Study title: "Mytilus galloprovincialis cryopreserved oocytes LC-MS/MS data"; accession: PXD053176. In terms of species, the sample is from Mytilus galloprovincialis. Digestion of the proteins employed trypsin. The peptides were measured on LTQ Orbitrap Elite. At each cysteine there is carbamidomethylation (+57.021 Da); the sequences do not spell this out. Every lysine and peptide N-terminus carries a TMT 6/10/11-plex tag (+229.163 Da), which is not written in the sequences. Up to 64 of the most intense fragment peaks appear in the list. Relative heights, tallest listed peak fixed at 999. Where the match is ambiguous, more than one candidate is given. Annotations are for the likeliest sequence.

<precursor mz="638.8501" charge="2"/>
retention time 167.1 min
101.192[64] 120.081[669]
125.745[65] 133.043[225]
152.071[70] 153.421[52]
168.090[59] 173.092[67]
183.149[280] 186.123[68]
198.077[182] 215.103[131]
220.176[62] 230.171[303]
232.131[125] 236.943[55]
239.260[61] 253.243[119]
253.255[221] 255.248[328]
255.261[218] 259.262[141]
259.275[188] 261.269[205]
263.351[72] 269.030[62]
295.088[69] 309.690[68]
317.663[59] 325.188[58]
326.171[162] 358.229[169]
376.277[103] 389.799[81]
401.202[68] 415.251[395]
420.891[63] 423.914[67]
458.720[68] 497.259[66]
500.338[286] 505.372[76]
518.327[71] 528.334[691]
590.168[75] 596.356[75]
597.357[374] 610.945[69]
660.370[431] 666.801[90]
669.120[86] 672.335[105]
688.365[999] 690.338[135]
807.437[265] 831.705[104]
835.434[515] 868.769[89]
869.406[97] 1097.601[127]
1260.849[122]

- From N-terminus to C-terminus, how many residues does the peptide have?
  Length: 9 residues.

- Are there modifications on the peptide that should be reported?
  No, there is none to report.

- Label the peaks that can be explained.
  b4+ 688.365 | b3+ 528.334 | F immonium 120.081 | b5+ 835.434 | a4+ 660.370 | b2+ 415.251 | intact tag 230.171 | a3+ 500.338 | a5+ 807.437 | C(cam) immonium 133.043 | b1+ 358.229 | y2-NH3+ 215.103 | y2+ 232.131 | int. PIN 325.188

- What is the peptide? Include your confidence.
  #1 QGLCFPINV | confident